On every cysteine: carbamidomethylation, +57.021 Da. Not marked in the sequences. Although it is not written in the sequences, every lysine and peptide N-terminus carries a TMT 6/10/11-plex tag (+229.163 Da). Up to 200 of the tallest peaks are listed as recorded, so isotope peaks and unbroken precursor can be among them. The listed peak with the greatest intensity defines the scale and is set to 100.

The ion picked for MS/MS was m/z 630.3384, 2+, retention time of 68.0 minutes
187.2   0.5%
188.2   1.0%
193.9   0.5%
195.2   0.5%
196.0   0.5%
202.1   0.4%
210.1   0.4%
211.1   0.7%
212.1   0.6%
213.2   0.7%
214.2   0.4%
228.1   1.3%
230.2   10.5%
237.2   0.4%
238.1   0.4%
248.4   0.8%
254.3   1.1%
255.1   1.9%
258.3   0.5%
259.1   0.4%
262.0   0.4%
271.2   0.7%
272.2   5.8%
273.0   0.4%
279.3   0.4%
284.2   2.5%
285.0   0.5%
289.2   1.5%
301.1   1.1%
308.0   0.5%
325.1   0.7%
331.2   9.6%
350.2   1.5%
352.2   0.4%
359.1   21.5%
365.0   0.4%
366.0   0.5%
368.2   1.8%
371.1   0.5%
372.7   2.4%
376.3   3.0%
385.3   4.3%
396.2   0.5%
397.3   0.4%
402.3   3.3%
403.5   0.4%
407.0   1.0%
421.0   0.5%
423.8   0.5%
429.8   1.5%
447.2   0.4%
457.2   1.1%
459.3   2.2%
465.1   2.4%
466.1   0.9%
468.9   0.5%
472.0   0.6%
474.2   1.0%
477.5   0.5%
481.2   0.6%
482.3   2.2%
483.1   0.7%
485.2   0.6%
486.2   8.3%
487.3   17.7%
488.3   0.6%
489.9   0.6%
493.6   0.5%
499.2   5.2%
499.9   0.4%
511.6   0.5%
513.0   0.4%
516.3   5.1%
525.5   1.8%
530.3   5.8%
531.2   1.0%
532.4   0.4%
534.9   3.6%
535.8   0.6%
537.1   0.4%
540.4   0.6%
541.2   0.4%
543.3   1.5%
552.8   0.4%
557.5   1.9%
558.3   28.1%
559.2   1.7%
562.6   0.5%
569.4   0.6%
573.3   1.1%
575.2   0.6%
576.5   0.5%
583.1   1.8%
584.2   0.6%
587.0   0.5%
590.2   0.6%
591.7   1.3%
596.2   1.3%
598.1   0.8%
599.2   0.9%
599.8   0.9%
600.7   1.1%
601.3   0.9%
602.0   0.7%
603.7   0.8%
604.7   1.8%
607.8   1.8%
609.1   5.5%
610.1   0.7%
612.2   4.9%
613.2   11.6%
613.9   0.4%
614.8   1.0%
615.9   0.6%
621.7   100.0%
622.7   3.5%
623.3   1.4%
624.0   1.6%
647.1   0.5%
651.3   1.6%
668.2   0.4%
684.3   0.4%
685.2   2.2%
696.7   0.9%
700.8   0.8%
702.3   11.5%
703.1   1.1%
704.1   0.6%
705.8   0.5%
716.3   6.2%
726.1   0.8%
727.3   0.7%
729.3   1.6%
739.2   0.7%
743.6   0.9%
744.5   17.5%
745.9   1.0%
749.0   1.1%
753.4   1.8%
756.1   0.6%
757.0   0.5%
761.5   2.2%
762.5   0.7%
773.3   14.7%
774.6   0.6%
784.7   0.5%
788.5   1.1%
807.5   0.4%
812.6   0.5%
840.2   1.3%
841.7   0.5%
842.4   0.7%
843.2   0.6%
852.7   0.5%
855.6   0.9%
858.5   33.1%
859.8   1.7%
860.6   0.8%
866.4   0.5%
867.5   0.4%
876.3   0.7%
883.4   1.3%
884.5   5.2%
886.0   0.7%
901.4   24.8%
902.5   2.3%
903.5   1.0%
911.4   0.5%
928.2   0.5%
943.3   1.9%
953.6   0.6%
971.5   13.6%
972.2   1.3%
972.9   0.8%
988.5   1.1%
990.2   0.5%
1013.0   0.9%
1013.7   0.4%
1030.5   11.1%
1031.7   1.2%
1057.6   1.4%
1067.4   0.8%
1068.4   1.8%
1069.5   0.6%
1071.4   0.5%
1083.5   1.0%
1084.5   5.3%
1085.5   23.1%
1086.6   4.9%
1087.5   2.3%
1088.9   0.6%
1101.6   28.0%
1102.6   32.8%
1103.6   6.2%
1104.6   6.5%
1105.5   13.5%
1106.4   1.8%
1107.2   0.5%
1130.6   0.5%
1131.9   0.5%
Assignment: EQAWNLNR (99%)
Elemental formula: C52[13C]4H87N16[15N]O16
Mass error: +0.1 ppm
Share of listed intensity explained: 56%
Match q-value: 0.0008
From protein: Dipeptidyl-peptidase 4 (PAPYR_119, A0ABQ8UZB7)
Location: 257-264
Precursor neutral mass: 1258.662 Da
Fragment annotation: 272.2: y2-NH3; 331.2: a1; 359.1: b1; 385.3: y3-NH3; 402.3: y3; 403.5: y3 iso1; 459.3: a2; 487.3: b2; 488.3: b2 iso1; 499.2: y4-NH3; 516.3: y4; 530.3: a3; 558.3: b3; 559.2: b3 iso1; 621.7: precursor-H2O^2; 702.3: y5; 703.1: y5 iso1; 716.3: a4; 744.5: b4; 773.3: y6; 858.5: b5; 884.5: y7-NH3; 901.4: y7; 902.5: y7 iso1; 971.5: b6; 1085.5: b7; 1086.6: b7 iso1

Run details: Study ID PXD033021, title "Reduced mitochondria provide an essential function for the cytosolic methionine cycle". organism=Paratrimastix pyriformis. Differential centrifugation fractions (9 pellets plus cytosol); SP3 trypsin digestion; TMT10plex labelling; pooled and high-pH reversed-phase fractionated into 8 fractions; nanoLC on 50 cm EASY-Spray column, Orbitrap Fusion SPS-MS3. Cleaved with trypsin. Fragmentation by CID; spectra measured on Orbitrap Fusion. Fragment masses are of low resolution, good to about 0.5 m/z.